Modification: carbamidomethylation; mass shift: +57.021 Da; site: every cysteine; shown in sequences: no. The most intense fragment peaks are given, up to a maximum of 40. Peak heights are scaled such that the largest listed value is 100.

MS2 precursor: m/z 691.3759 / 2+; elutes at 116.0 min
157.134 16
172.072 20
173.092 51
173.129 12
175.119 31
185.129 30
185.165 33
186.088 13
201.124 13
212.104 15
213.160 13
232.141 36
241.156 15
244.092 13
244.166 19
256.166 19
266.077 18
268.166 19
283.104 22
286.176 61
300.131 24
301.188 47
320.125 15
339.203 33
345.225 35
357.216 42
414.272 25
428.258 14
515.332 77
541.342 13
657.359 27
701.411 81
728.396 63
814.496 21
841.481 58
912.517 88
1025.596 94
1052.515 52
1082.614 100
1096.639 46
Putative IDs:
1. NGQGPNLWGIIGR (99%)
Chemical formula: C61H96N20O17 | Neutral mass: 1380.737 Da | Stretches of unproven order: N1-G2, P5-N6, G9-I10
Labelled peaks: 175.119: y1 | 232.141: y2 | 345.225: y3 | 515.332: y5 | 701.411: y6 | 814.496: y7 | 1025.596: y9 | 1082.614: y10 | 172.072: b2 | 300.131: b3 | 283.104: b3-NH3

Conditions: Digestion: trypsin. Instrument = Q Exactive.